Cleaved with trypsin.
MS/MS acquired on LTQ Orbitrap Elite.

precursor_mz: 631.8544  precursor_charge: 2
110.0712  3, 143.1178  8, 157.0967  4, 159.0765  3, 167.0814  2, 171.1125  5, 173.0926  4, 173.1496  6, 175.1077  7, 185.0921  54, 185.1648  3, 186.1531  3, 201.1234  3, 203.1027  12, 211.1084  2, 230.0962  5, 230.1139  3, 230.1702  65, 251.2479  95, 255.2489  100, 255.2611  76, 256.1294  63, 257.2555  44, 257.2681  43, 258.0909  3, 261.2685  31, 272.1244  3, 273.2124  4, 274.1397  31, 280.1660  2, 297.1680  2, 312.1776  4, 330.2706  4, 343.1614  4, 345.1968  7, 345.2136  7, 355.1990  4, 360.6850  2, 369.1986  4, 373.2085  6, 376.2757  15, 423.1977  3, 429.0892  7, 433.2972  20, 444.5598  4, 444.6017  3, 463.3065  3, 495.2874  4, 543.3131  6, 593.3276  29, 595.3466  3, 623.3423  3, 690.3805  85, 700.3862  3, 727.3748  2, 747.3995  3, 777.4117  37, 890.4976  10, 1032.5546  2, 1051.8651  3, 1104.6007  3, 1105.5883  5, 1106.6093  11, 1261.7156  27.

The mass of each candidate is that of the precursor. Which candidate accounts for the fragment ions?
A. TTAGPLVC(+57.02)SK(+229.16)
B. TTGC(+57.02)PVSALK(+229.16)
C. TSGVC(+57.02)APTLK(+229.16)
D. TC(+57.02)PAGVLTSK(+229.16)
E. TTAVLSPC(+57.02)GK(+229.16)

E

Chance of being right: 99%
Ions assigned: [(175.1077, "a2"), (185.0921, "b2-H2O"), (203.1027, "b2"), (230.1702, "cleaved tag"), (256.1294, "b3-H2O"), (274.1397, "b3"), (345.2136, "a4"), (355.1990, "b4-H2O"), (373.2085, "b4"), (376.2757, "y1"), (433.2972, "y2"), (495.2874, "y7++"), (593.3276, "y3"), (623.3423, "precursor-NH3++"), (690.3805, "y4"), (777.4117, "y5"), (890.4976, "y6")]